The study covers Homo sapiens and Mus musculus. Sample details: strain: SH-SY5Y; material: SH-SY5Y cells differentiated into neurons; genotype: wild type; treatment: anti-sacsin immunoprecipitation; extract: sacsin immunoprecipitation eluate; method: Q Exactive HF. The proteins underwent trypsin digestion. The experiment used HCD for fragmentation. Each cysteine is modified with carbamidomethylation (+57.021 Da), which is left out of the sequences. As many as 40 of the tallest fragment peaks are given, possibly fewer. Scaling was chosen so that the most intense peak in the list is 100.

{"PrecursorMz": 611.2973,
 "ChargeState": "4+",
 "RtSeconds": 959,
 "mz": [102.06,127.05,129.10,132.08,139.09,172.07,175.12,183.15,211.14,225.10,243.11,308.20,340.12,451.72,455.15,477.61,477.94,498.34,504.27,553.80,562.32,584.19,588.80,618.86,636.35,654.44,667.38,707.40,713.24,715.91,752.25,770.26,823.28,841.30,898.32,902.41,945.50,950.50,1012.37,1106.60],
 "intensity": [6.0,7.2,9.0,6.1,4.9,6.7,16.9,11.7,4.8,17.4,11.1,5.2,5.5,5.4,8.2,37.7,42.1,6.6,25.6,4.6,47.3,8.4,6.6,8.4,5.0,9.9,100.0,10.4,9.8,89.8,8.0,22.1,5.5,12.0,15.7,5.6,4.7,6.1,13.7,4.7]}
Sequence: SHDDEEGAGNPPIPEQDRPLLR, probability 99%
Mods: none
Elemental formula: C102H160N32O38
Calculated monoisotopic mass: 2441.1571 Da
Backbone bonds with an ion: 15 of 21
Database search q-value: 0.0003
Protein match: Rho GTPase-activating protein 36 (ARHGAP36, Q6ZRI8)
Organism: Homo sapiens
Observed mass: 2441.160 Da
Fragment ions: 667.38 -> y11²⁺; 715.91 -> y12²⁺; 562.32 -> y9²⁺; 477.94 -> y12³⁺ isotope; 477.61 -> y12³⁺; 770.26 -> b7; 225.10 -> b2; 175.12 -> y1; 898.32 -> b9; 1012.37 -> b10; 841.30 -> b8; 183.15 -> PI-CO internal; 243.11 -> AGN internal; 707.40 -> y12-NH3²⁺; 654.44 -> y5; 713.24 -> b6; 584.19 -> b5; 618.86 -> y10²⁺; 455.15 -> b4; 752.25 -> b7-H2O; 172.07 -> GN internal; 498.34 -> y4; 102.06 -> E immonium; 823.28 -> b8-H2O; 340.12 -> b3; 308.20 -> PPI internal; 211.14 -> PI internal; 1106.60 -> y9-NH3; 553.80 -> y9-NH3²⁺